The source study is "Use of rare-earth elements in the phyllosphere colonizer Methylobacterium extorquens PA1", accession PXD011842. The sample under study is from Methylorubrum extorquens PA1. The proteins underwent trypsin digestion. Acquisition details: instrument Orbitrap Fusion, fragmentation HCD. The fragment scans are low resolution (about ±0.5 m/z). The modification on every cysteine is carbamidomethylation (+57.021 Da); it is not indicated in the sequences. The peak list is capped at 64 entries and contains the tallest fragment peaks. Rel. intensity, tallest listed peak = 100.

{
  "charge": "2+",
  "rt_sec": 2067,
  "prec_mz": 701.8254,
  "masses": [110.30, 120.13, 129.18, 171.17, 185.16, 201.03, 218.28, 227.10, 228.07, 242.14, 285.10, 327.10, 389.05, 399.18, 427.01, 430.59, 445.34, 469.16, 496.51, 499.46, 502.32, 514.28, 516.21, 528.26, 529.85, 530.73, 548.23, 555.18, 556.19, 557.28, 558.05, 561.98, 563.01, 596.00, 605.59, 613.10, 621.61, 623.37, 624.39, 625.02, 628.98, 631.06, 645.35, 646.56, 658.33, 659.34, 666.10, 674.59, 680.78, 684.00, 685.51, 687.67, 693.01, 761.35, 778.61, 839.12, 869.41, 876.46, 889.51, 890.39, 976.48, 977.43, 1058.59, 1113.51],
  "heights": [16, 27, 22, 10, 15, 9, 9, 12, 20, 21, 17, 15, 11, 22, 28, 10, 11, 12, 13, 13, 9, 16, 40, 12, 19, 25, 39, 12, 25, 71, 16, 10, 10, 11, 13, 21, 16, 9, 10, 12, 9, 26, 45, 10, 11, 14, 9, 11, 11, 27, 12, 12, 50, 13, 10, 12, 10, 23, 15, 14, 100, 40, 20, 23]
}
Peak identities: 516.21 (y4), 645.35 (y5), 889.51 (y7), 445.34 (y7^2), 976.48 (y8), 1113.51 (y9), 557.28 (y9^2), 514.28 (b5), 548.23 (y9-18^2), 869.41 (b8-18), 399.18 (a4), 693.01 (p-18^2), 120.13 (immonium F), 977.43 (y8 isotope)
Call: AAFHSEDEPMLR
Match confidence: 0.99
Backbone bonds with an ion: 5 of 11
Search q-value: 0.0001
Measured neutral mass: 1401.636 Da